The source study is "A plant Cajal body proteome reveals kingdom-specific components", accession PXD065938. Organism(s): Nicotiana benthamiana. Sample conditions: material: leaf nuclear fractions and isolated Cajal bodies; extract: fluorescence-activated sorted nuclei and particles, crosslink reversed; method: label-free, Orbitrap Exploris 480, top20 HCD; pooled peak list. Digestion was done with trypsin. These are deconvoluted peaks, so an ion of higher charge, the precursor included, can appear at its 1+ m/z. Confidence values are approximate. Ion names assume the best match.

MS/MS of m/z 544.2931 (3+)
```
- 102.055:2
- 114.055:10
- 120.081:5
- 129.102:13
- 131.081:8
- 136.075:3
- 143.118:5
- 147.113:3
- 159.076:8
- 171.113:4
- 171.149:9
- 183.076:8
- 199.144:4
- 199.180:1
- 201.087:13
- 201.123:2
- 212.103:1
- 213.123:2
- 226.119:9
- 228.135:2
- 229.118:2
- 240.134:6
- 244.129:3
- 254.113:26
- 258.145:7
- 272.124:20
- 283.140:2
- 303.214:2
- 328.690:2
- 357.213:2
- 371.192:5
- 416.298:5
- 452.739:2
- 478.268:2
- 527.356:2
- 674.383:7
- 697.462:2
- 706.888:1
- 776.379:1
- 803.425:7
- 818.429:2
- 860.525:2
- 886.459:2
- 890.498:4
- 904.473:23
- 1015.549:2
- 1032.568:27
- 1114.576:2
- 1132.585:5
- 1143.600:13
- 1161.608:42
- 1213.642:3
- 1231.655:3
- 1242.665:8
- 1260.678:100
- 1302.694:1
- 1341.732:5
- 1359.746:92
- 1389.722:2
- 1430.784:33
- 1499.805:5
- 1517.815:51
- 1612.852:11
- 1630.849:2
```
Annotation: 102.055: imm. E, 114.055: b1, 129.102: y1-H2O, 131.081: int(SA-CO), 143.118: int(AV-CO), 147.113: y1, 159.076: int(SA), 171.113: int(AV), 171.149: int(VV-CO), 183.076: b2-H2O, 199.144: int(VV), 201.087: b2, 201.123: int(VE-CO), 229.118: int(VE), 240.134: int(EK-H2O), 244.129: a3, 254.113: b3-H2O, 258.145: int(EK), 272.124: b3, 303.214: y2, 328.690: y5-H2O^2+, 357.213: int(VEK), 371.192: b4, 416.298: y3, 452.739: y7^2+, 674.383: y5, 706.888: y12-H2O^2+, 803.425: y6, 886.459: y7-H2O, 904.473: y7, 1015.549: y8-NH3, 1032.568: y8, 1143.600: y9-H2O, 1161.608: y9, 1242.665: y10-H2O, 1260.678: y10, 1341.732: y11-H2O, 1359.746: y11, 1430.784: y12, 1499.805: y13-H2O, 1517.815: y13
Best match: (+42.01)-ASAVVEKTEEELRK [99%]
Mods: acetylation on the N-terminus
Formula: C69H119N19O26
Share of listed intensity explained: 90%
Cleavages seen: 12 of 13
From protein: Uncharacterized protein LOC107768853 (LOC107768853, A0AC58TC35)
Residues: 2-15
Observed mass: 1629.857 Da
Order not fixed by the main ion series: none